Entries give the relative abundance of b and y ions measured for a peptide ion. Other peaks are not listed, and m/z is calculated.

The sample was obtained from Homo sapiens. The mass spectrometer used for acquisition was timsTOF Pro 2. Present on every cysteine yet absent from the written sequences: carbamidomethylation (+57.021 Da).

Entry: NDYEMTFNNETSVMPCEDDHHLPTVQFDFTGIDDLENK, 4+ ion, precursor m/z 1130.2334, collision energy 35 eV
230.077 98 "b2"
393.140 92 "b3"
522.183 67 "b4"
653.224 25 "b5"
733.336 100 "y6"
754.271 54 "b6"
901.340 52 "b7"
903.442 23 "y8"

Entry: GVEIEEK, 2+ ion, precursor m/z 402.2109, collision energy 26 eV
276.155 47 "y2"
286.140 12 "b3"
405.198 53 "y3"
518.282 100 "y4"
528.266 48 "b5"
647.325 56 "y5"

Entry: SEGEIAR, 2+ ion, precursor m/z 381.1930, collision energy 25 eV
217.082 14 "b2"
246.156 14 "y2"
359.240 33 "y3"
403.146 2 "b4"
488.283 16 "y4"
545.304 100 "y5"
674.347 23 "y6"

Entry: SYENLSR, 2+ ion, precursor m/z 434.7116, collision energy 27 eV
251.103 45 "b2"
375.235 46 "y3"
380.145 11 "b3"
489.278 44 "y4"
618.321 100 "y5"
781.384 20 "y6"

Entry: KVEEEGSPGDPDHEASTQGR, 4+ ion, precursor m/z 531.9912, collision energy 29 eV
360.199 8 "y3"
443.212 21 "y8^2"
461.247 24 "y4"
486.256 17 "b4"
500.726 28 "y9^2"
548.279 23 "y5"
549.252 15 "y10^2"
606.766 23 "y11^2"
615.298 8 "b5"
619.316 29 "y6"
635.276 25 "y12^2"
672.320 18 "b6"
683.803 100 "y13^2"
748.358 15 "y7"
755.829 10 "y15^2"
759.352 10 "b7"
885.417 15 "y8"
1000.444 11 "y9"

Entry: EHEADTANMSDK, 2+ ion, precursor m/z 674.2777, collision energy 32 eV
262.140 100 "y2"
267.109 28 "b2"
349.172 45 "y3"
396.151 58 "b3"
467.188 42 "b4"
480.212 43 "y4"
582.215 37 "b5"
594.255 43 "y5"
665.292 38 "y6"
683.263 27 "b6"
754.300 9 "b7"
766.340 18 "y7"
868.343 19 "b8"
881.367 36 "y8"
952.404 50 "y9"
1081.447 69 "y10"

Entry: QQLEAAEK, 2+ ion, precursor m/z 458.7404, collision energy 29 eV
276.155 27 "y2"
347.193 51 "y3"
418.230 100 "y4"
499.251 92 "b4"
547.272 96 "y5"
660.356 54 "y6"
770.368 51 "b7"